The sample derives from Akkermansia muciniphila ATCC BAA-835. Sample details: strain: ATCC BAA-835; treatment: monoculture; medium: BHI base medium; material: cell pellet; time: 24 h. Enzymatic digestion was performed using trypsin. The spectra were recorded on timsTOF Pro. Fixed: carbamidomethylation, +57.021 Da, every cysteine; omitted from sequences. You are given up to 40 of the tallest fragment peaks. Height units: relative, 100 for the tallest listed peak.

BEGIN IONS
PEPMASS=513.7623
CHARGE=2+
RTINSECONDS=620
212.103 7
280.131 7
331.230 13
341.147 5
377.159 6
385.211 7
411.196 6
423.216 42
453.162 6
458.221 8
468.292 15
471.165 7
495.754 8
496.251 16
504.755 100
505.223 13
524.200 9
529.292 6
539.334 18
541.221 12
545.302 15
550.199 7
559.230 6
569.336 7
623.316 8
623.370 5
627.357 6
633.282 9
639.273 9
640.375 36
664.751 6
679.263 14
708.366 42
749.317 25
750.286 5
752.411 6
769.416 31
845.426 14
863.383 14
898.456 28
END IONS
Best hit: QEETAHALK
Assignment confidence: confident, 99%
Chemical formula: C43H71N13O16
Precursor error: -4.0 ppm
Source protein: Ferritin (Amuc_1703, B2UM77)
Protein positions: 43-51
Species: Akkermansia muciniphila
Neutral mass: 1025.510 Da
Specificity: one end was not made by the enzyme
Order not fixed by the main ion series: A7-K9
Matched peaks: y3 = 331.230, y7^2 = 385.211, y4 = 468.292, b4-17 = 471.165, prec-18^2 = 504.755, y5 = 539.334, b5-18 = 541.221, b5 = 559.230, y6 = 640.375, b6-17 = 679.263, b7-18 = 749.317, y7 = 769.416, b8-17 = 863.383, y8 = 898.456